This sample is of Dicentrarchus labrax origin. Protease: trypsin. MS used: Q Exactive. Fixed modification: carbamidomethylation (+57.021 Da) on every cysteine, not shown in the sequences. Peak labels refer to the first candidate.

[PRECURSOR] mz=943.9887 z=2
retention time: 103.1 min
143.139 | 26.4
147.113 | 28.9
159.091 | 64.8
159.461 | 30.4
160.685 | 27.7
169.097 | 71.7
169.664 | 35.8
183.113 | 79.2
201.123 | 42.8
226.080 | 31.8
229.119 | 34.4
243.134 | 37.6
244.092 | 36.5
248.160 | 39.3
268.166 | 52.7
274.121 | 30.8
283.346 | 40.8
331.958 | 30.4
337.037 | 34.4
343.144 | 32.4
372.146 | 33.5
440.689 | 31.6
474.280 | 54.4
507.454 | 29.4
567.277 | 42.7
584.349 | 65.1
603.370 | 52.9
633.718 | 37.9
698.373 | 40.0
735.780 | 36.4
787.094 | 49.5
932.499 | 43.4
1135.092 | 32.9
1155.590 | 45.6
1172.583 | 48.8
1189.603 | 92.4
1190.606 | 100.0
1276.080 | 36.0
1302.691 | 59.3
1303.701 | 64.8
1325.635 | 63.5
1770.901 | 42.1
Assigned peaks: y1 +K (147.113), y2 +T (248.160), y5 +LLE (603.370), y8 +NSQ (932.499), y10 +QE (1189.603), y11 +I (1302.691), b2 +EV (229.119), b6 (698.373), y10-NH3 (1172.583), b5-H2O (567.277), a2 (201.123), y10 isotope (1190.606), y11 isotope (1303.701)
Putative IDs:
- EVENLIQENSQLLETK	0.90
Matched intensity: 36%
From protein: C-Jun-amino-terminal kinase-interacting protein 4 (spag9a, A0A8C4P0T2)
Residues: 366-381
Observed mass: 1885.963 Da
Stretches of unproven order: E1-V2, E3-L5, Q7-E8, N9-Q11, L12-E14